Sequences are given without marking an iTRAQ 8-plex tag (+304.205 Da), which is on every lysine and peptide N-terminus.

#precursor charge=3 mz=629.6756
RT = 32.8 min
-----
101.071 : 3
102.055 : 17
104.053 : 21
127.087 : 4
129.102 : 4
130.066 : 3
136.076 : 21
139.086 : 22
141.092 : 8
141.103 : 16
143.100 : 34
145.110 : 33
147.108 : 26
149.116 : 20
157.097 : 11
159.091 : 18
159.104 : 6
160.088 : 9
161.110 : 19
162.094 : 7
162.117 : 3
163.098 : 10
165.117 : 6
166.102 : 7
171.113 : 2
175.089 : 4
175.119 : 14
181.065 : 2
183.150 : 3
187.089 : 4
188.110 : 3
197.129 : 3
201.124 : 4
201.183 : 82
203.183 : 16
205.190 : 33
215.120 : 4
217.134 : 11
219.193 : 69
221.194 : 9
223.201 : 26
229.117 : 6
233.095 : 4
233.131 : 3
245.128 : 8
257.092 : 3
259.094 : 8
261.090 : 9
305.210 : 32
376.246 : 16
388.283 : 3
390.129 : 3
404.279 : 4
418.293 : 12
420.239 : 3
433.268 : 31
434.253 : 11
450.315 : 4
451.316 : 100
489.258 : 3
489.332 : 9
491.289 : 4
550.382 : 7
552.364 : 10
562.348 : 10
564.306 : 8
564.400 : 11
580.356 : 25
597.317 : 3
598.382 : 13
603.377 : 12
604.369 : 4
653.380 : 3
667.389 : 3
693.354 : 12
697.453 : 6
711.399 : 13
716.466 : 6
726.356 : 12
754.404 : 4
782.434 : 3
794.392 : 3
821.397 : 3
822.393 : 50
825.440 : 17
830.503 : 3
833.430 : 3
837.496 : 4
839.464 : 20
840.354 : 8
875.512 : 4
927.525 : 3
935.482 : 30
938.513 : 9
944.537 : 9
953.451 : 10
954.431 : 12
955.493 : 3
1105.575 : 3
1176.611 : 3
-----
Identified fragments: y1 (451.316), y2 (580.356), y3 (711.399), y4 (782.434), y5 (839.464), y5 2+ (420.239), b1 (433.268), b2 (564.306), b3 (693.354), b4 (822.393), b5 (935.482), b7 (1105.575), b8 (1176.611), y2-H2O (562.348), internal-MEE (390.129), imm Q (101.071), imm E (102.055), imm M (104.053), intact tag (305.210)
Plausible peptides:
1) QMEELLGAMEK [99%]
Mods: only the fixed ones
Formula: C67[13C]14H139N19[15N]2O25S2
Monoisotopic mass: 1886.0103 Da
Precursor mass error: -2.8 ppm
Explained intensity: 31%
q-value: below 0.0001
Protein: ELKS/RAB6-interacting/CAST family member 1a (A0A3Q1FU62)
Residues: 855-865
Species: Acanthochromis polyacanthus
Observed mass: 1886.005 Da

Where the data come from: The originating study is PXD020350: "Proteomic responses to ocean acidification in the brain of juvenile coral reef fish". The material is from Acanthochromis polyacanthus. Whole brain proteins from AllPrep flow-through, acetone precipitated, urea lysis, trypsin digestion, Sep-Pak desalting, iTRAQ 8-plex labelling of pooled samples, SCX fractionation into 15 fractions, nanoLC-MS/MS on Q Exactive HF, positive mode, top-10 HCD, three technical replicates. Experimental condition: material: whole brain; time: juvenile, 5 weeks old; extract: protein, tryptic peptides, SCX fractionated; mixed channels: control and elevated CO2 (short-term, long-term, inter-generational) for sensitive and tolerant parental phenotypes. The protease used was trypsin. Run on Q Exactive HF.